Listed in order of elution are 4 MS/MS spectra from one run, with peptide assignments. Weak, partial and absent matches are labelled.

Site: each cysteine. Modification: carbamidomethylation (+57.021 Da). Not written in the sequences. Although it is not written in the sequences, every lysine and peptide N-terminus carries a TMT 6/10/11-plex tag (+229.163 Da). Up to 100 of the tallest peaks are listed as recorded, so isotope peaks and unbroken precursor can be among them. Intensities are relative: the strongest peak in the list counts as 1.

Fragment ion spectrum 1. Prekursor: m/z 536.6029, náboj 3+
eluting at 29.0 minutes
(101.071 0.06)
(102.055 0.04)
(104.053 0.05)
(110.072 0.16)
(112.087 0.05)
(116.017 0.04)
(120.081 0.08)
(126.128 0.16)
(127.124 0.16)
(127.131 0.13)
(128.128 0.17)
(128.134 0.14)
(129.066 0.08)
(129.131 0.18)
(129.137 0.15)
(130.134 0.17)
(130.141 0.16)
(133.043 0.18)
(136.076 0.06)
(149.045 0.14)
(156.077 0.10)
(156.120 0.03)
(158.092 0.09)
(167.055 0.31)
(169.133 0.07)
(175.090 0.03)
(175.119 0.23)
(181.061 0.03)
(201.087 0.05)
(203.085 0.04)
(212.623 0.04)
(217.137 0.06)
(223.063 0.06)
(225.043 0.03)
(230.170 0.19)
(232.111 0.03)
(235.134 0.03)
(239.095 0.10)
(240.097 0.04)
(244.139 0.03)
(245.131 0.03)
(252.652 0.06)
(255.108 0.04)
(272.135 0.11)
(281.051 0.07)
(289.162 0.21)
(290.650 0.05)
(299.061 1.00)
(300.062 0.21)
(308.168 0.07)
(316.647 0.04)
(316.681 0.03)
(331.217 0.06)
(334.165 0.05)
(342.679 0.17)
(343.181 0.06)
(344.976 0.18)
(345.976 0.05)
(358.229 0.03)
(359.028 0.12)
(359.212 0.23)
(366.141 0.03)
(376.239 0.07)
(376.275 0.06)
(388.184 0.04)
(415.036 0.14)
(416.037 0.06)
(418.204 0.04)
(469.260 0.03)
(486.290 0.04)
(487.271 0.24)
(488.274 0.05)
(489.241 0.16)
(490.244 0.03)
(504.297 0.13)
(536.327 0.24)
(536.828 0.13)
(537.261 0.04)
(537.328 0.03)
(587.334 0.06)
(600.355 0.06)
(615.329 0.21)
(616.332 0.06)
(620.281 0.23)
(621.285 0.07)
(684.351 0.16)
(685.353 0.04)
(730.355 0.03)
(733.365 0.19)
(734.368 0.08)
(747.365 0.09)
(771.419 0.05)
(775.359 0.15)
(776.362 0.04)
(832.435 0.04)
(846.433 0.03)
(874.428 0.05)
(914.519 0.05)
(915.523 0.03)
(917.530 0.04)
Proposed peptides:
1. EQQCVIMAENR as its M+1 isotope - 0.99
Explained intensity: 47%
Fragment matches:
imm. Q	101.07
imm. E	102.06
imm. M	104.05
imm. R-NH3	112.09
tag reporter	126.13
tag reporter	127.12
tag reporter	127.13
tag reporter	128.13
tag reporter	128.13
tag reporter	129.13
tag reporter	129.14
tag reporter	130.13
tag reporter	130.14
imm. C(cam)	133.04
y1-NH3	158.09
y1	175.12
intact tag	230.17
y2-NH3	272.14
y2	289.16
a1	331.22
b1	359.21
y3	418.20
b2-H2O	469.26
b2	487.27
b2+i	488.27
y4	489.24
y4+i	490.24
a3	587.33
b3	615.33
b3+i	616.33
y5	620.28
y5+i	621.29
y6	733.37
y6+i	734.37
a4	747.37
b4	775.36
b4+i	776.36
y7	832.44
a5	846.43
b5	874.43

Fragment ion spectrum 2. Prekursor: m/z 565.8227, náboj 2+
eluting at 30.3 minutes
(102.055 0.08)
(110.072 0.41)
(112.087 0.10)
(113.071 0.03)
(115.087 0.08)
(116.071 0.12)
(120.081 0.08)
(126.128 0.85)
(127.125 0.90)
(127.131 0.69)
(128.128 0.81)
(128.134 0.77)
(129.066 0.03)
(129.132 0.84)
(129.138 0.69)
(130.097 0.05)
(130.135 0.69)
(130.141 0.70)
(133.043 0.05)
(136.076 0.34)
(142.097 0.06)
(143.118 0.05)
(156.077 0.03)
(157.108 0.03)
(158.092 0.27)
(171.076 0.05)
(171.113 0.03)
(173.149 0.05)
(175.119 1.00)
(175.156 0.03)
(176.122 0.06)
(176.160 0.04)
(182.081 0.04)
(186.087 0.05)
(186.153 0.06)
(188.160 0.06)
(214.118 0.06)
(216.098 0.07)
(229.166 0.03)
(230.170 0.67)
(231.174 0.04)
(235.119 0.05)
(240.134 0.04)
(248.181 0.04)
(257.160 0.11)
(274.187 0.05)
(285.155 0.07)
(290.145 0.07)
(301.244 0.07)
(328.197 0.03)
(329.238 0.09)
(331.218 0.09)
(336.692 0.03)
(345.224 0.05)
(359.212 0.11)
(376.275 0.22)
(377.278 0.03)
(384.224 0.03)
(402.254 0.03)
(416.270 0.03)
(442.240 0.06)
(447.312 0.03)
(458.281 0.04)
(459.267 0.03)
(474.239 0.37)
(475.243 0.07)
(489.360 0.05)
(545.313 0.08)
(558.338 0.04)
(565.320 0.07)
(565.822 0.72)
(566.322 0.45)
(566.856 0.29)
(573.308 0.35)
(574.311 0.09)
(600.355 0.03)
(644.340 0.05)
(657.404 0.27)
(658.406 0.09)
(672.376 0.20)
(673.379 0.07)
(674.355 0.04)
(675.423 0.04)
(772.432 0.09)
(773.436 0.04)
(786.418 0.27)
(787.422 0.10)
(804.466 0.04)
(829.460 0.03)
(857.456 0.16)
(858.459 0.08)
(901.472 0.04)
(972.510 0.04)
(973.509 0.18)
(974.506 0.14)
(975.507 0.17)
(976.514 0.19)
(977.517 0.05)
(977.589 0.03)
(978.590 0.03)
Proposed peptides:
1. Q(deam)DVVNAVR - 0.99
Explained intensity: 77%
Fragment matches:
imm. R-NH3	112.09
tag reporter	126.13
tag reporter	127.13
tag reporter	127.13
tag reporter	128.13
tag reporter	128.13
tag reporter	129.13
tag reporter	129.14
tag reporter	130.14
tag reporter	130.14
int AV-CO	143.12
y1-H2O	157.11
y1-NH3	158.09
int AV	171.11
y1	175.12
y1+i	176.12
int NA	186.09
int VN	214.12
intact tag	230.17
intact tag+i	231.17
y2-NH3	257.16
y2	274.19
int VNA	285.16
y3-NH3	328.20
a1	331.22
y3	345.22
b1	359.21
int VVNA	384.22
y4-NH3	442.24
y4	459.27
b2	474.24
b2+i	475.24
a3	545.31
y5	558.34
prec^2	565.82
prec^2+i	566.32
b3	573.31
b3+i	574.31
y6	657.40
y6+i	658.41
b4	672.38
b4+i	673.38
y7	772.43
y7+i	773.44
b5	786.42
b5+i	787.42
a6	829.46
b6	857.46
b6+i	858.46

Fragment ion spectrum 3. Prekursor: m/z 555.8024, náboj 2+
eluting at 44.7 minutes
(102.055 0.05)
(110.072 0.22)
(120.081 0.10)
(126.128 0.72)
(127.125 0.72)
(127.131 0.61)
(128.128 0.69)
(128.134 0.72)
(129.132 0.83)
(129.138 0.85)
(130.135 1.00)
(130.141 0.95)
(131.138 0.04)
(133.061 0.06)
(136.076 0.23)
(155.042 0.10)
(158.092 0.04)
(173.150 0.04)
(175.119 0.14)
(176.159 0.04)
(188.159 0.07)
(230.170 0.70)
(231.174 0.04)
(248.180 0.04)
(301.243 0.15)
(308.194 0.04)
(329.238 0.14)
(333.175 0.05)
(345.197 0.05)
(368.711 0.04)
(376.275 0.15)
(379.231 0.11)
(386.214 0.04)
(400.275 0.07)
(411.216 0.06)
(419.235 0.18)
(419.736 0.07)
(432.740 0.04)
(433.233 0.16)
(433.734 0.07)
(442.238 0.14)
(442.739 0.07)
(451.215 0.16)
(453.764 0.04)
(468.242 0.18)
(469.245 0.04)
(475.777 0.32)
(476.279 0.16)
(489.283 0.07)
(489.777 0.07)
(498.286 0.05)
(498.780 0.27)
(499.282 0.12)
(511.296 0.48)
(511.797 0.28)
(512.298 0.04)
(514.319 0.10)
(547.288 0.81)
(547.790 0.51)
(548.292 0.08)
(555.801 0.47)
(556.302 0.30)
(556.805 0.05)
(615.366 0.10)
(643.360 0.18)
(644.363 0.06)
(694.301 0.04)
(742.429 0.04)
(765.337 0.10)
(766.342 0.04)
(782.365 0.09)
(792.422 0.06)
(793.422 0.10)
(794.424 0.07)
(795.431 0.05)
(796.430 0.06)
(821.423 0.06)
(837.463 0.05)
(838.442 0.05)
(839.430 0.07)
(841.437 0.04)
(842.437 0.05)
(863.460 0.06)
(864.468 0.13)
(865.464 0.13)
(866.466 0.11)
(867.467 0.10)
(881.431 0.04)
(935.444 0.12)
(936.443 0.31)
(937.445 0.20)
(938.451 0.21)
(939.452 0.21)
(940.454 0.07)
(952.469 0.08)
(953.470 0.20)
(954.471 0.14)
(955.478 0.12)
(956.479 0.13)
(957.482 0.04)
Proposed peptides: no peptide assigned

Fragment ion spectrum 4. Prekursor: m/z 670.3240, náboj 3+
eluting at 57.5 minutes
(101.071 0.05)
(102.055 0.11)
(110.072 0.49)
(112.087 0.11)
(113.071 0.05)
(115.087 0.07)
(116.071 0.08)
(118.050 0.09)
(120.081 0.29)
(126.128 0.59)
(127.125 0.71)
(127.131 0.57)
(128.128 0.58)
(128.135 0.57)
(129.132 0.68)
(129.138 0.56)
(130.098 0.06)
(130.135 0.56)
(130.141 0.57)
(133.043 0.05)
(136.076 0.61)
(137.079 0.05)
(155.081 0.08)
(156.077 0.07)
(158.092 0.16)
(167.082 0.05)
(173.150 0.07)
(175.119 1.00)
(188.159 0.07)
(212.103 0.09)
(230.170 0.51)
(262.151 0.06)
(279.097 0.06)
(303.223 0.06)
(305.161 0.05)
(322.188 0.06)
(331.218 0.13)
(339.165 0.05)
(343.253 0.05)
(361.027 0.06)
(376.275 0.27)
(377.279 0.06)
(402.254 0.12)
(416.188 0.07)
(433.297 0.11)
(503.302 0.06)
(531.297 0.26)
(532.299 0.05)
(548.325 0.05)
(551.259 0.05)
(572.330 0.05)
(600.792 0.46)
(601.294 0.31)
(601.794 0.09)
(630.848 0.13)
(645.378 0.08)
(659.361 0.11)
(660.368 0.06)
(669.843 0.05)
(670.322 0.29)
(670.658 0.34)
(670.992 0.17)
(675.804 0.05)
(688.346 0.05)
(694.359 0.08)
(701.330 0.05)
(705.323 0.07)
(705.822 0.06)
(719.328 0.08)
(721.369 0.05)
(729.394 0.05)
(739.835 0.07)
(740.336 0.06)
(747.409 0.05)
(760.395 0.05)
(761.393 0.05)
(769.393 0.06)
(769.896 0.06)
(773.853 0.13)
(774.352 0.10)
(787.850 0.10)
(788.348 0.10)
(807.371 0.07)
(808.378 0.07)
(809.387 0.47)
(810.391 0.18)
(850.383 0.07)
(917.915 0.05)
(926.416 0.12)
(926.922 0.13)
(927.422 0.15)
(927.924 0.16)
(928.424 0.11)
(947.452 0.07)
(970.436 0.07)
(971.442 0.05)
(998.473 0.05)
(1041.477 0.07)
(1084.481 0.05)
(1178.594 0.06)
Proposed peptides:
1. TAEYDVAYGESHLFR with a sodium ion in place of a proton (+21.982 Da) (unlocalised) - 0.90
Fragment matches:
imm. E	102.06
imm. H	110.07
imm. R-NH3	112.09
imm. F	120.08
tag reporter	126.13
tag reporter	127.13
tag reporter	127.13
tag reporter	128.13
tag reporter	128.14
tag reporter	129.13
tag reporter	129.14
tag reporter	130.14
tag reporter	130.14
imm. Y	136.08
imm. Y+i	137.08
y1-NH3	158.09
y1	175.12
intact tag	230.17
int YD	279.10
a1	303.22
y2-NH3	305.16
y2	322.19
b1	331.22
b2	402.25
a3	503.30
b3	531.30
b3+i	532.30
y9^2	551.26
y4	572.33
y10^2	600.79
y10^2+i	601.29
y10^2+2i	601.79
y5	659.36
y5+i	660.37
prec^3	670.32
prec^3+i	670.66
prec^3+2i	670.99
b4	694.36
y12^2	739.84
y12^2+i	740.34
b12^2	787.85
b12^2+i	788.35
b5	809.39
b5+i	810.39
y7-NH3	850.38
y9-NH3	1084.48

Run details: This one is from Homo sapiens. Cross-sectional case-control study comparing the corneal stroma proteome of eyes with low versus high myopia, using lenticules removed during small incision lenticule extraction surgery. Nine eyes per group were pooled into three mixtures per group, labelled with TMT and analysed together in one multiplex split into fractions; key proteins were validated by PRM. Digest: trypsin. Spectra were recorded on Q Exactive using HCD fragmentation.